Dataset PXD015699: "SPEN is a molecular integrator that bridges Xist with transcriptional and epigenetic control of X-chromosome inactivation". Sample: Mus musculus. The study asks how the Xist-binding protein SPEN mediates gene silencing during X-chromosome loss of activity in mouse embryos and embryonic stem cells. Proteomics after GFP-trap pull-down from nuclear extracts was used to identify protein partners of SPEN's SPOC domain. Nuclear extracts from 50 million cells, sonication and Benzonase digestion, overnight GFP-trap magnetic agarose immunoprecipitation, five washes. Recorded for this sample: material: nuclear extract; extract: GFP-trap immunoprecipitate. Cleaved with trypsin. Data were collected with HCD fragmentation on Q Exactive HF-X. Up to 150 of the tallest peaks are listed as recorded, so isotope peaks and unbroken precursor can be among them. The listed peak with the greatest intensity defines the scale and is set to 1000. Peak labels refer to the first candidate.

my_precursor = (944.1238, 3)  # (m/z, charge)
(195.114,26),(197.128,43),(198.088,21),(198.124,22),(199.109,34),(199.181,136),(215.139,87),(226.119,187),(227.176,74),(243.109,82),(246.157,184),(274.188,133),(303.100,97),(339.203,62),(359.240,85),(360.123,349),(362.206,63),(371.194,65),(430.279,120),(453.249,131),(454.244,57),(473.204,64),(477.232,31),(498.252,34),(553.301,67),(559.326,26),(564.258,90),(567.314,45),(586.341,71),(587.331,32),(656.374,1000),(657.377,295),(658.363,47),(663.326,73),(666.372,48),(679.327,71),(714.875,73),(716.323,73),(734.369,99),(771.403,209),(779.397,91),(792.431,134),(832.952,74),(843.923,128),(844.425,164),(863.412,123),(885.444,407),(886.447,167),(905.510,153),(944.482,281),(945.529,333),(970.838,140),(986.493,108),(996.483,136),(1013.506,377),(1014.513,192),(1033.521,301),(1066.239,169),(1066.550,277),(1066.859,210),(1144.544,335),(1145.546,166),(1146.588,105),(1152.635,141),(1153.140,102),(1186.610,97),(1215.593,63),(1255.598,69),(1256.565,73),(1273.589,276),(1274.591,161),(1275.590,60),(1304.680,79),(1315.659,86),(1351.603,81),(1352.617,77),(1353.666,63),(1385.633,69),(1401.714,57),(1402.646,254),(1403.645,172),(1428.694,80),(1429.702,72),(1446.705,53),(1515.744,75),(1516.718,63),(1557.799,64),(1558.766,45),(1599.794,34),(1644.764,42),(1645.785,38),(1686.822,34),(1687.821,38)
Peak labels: 246.157: y(2) +AR; 359.240: y(3) +I; 430.279: y(4) +A; 559.326: y(5) +E; 656.374: y(6) +P; 771.403: y(7) +D; 885.444: y(8) +N; 1013.506: y(9) +Q; 1144.544: y(10) +M; 1273.589: y(11) +E; 1644.764: y(14) +ELE; 886.447: y(23)+++; 303.100: b(2) +(ac)-ME; 360.123: b(3) +G; 473.204: b(4) +L; 716.323: b(6) +KD; 844.425: b(7) +K; 1186.610: b(10) +TLQ; 1315.659: b(11) +E; 714.875: b(12)++ +L; 1557.799: b(13) +E; 779.397: b(13)++; 1686.822: b(14) +E; 843.923: b(14)++; 996.483: y(9)-NH3; 498.252: y(9)-H2O++; 564.258: y(10)-NH3++; 1256.565: y(11)-NH3; 197.128: int TL-H2O; 215.139: int TL; 243.109: int QN; 371.194: int LQE; 657.377: y(6) iso1; 1014.513: y(9) iso1; 1145.546: y(10) iso1; 1274.591: y(11) iso1; 1275.590: y(11) iso2; 1687.821: b(14) iso1
Possible peptides:
#1 (ac)-MEGLKDKTLQELEEMQNDPEAIAR	confident
Formula: C118H196N32O44S2 | Theoretical neutral mass: 2829.3525 Da | Share of listed intensity explained: 52% | Bond coverage: 19 of 23 | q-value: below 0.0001 | Source protein: Vacuolar protein sorting-associated protein 37C (Vps37c, Q8R105) | Location: 1-24 | Measured neutral mass: 2829.350 Da | Stretches of unproven order: K5-D6, T8-Q10, A23-R24